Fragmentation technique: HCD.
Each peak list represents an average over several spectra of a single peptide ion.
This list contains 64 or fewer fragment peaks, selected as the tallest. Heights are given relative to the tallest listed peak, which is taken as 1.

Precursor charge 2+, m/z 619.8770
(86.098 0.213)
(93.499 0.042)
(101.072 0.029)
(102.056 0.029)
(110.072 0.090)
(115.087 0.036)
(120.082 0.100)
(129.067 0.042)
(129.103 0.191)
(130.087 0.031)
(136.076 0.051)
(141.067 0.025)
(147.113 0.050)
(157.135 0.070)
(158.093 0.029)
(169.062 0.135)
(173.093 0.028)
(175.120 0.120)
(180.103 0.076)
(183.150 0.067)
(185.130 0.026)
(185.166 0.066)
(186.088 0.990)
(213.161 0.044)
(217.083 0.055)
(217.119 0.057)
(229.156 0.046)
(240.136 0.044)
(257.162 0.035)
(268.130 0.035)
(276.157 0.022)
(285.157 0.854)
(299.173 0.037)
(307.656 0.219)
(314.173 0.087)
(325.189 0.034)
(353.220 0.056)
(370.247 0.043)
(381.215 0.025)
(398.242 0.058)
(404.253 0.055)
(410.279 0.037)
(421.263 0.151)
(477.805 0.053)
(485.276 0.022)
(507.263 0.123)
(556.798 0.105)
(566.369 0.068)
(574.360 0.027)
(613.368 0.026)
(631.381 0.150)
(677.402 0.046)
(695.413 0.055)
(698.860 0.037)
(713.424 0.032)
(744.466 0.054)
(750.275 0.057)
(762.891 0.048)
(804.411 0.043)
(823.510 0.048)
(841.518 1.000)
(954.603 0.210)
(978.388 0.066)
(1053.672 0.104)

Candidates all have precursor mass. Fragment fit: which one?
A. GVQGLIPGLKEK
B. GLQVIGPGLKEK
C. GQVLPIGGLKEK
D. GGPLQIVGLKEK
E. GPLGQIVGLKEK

C = GQVLPIGGLKEK.

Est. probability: 0.99
Matched peaks: 147.113 -> y1, 276.157 -> y2, 404.253 -> y3, 574.360 -> y5, 631.381 -> y6, 744.466 -> y7, 841.518 -> y8, 421.263 -> y8^2, 954.603 -> y9, 477.805 -> y9^2, 1053.672 -> y10, 186.088 -> b2, 285.157 -> b3, 398.242 -> b4, 129.103 -> y1-18, 130.087 -> y1-17, 613.368 -> y6-18, 823.510 -> y8-18, 169.062 -> b2-17, 268.130 -> b3-17, 381.215 -> b4-17, 158.093 -> a2, 257.162 -> a3, 370.247 -> a4, 185.166 -> int(VL-28), 213.161 -> int(VL), 325.189 -> int(PIGG), 566.369 -> int(PIGGLK), 86.098 -> immonium L/I, 101.072 -> immonium Q, 102.056 -> immonium E